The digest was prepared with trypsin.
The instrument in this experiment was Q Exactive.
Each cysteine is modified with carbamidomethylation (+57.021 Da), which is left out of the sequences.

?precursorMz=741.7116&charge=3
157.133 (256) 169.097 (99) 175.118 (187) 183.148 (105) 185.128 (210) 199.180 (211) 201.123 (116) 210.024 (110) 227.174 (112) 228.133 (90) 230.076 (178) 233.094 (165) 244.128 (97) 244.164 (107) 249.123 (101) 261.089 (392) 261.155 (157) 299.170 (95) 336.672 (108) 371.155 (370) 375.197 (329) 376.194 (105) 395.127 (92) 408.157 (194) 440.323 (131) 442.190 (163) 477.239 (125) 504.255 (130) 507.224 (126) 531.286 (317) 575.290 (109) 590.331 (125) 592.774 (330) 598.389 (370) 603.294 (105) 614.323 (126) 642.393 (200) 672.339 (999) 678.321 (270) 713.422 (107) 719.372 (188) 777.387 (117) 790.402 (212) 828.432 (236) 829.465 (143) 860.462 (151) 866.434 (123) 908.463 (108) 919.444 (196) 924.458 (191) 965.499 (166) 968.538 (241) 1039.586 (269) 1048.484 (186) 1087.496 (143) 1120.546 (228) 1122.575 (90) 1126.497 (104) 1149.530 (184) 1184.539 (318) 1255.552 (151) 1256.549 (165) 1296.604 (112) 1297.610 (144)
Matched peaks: 261.155 -> y2, 375.197 -> y3, 531.286 -> y5, 678.321 -> y6, 777.387 -> y7, 924.458 -> y8, 1087.496 -> y9, 1184.539 -> y10, 592.774 -> y10++, 440.323 -> b4, 598.389 -> b6, 968.538 -> b10, 244.128 -> y2-NH3, 614.323 -> y6-CH4SO, 860.462 -> y8-CH4SO, 1120.546 -> y10-CH4SO, 371.155 -> internal PSAD, 408.157 -> internal PM[Dioxidation]F, 442.190 -> internal PSADA, 507.224 -> internal PM[Dioxidation]FV
Shortlist:
* KVVISAPSADAPM[Dioxidation]FVM[Oxidation]GVNNK [strong]
PTMs: dioxidation on M13 and oxidation on M16
Mass error: +2.4 ppm
Share of listed intensity explained: 37%
Bond coverage: 11 of 20
Residues whose order the peaks leave open: K1-I4, S5-A6, P7-D10, G17-V18, N20-K21